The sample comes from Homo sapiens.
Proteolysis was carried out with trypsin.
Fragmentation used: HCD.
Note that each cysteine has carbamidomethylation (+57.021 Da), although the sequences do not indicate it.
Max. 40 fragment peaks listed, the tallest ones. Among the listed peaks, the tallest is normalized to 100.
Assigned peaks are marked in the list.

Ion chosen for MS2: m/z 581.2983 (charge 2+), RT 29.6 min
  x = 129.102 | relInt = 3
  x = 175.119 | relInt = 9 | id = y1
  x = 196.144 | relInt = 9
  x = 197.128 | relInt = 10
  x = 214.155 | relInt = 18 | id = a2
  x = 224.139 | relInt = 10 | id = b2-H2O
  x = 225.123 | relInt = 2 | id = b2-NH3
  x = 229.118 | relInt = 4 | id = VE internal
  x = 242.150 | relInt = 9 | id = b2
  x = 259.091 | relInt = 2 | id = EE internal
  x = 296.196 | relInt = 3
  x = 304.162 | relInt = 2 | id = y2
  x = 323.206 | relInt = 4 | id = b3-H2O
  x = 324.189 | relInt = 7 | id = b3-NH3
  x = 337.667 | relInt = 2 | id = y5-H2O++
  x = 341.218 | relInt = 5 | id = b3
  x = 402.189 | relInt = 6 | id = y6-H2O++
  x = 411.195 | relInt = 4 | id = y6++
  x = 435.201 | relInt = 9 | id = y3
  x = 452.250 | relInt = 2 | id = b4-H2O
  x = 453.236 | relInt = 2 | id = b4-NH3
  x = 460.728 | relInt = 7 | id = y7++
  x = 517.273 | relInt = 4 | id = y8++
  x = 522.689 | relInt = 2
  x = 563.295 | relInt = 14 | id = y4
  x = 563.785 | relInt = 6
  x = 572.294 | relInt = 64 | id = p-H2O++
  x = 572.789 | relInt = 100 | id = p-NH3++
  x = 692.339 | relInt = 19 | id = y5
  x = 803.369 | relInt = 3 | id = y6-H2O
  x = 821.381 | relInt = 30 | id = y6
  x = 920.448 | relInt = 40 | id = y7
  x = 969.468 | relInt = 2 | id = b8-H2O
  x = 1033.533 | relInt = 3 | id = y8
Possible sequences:
1) QLVEEKMER: high
Mods: none; Mass error: -3.4 ppm; Cleavages seen: 8 of 8; From protein: Complexin-3 (CPLX3, Q8WVH0); Position in protein: 50-58; Species: Homo sapiens; Residues whose order the peaks leave open: none